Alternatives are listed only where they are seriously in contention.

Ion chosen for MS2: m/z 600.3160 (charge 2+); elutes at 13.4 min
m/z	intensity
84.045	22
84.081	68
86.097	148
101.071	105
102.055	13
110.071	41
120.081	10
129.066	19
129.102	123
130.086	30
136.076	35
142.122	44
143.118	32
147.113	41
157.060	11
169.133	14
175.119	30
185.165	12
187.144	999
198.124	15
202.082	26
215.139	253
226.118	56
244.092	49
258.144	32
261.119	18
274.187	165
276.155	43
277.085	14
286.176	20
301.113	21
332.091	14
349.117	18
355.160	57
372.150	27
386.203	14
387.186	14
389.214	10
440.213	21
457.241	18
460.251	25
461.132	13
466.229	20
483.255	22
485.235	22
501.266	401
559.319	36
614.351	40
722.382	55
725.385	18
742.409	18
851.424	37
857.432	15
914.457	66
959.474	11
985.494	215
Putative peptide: TIAGDQLPQEK
Certainty: confident
PTMs: none; Chemical formula: C51H86N14O19; Error: -1.6 ppm; Matched intensity: 80%; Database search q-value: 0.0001; Organism: Coprothermobacter proteolyticus
Labelled peaks: 187.144 a2 | 501.266 y4 | 215.139 b2 | 985.494 y9 | 86.097 immonium L/I | 129.102 y1-H2O | 101.071 immonium Q | 84.081 immonium K-NH3 | 914.457 y8 | 355.160 PQE internal | 226.118 PQ internal | 244.092 DQ internal | 276.155 y2 | 147.113 y1 | 614.351 y5 | 258.144 y2-H2O | 130.086 y1-NH3 | 372.150 AGDQ internal | 84.045 immonium E-H2O | 483.255 y4-H2O | 440.213 b5-H2O | 301.113 GDQ internal | 286.176 b3 | 129.066 AG internal | 725.385 y6-NH3 | 742.409 y6 | 857.432 y7 | 198.124 PQ-CO internal | 386.203 y3-H2O | 387.186 y3-NH3 | 102.055 immonium E

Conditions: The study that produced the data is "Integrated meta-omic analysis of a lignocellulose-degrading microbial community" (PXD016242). Conditions of this sample: organism: SEM1b microbial consortium (Ruminiclostridium thermocellum, Coprothermobacter proteolyticus, Methanothermobacter thermautotrophicus and others); material: cells from culture; medium: spruce cellulose medium; time: 13 h. Peptides were generated by digestion with trypsin. Fragmentation by HCD; spectra measured on Q Exactive.